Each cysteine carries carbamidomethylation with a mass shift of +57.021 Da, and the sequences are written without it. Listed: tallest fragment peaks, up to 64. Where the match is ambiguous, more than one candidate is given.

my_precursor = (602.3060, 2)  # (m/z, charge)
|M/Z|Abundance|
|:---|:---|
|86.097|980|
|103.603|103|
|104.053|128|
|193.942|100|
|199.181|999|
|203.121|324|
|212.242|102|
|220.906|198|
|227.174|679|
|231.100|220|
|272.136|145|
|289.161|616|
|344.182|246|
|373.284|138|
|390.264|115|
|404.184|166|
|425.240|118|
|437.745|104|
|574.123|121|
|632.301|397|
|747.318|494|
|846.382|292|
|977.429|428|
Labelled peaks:
- 289.161: y2 +NR
- 404.184: y3 +D
- 632.301: y5 +LD
- 747.318: y6 +D
- 846.382: y7 +V
- 977.429: y8 +M
- 227.174: b2 +LI
- 272.136: y2-NH3
- 199.181: a2
- 86.097: immonium L/I
- 104.053: immonium M
Peptide candidates:
1. LIMVDLDDNR, 0.99
Chemical formula: C50H86N14O18S
Theoretical neutral mass: 1202.5965 Da
Precursor mass error: +0.8 ppm
Bond coverage: 6 of 9
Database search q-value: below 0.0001
Source protein: Alcohol dehydrogenase, zinc-containing (SPD_1865, A0A0H2ZRI0)
Protein positions: 195-204
Organism: Streptococcus pneumoniae

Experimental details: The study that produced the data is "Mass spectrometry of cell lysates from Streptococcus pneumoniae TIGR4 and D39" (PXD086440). Species listed for the study: Streptococcus pneumoniae TIGR4 and Streptococcus pneumoniae D39. Proteolytic enzyme: trypsin. What were the spectra measured on? Q Exactive HF.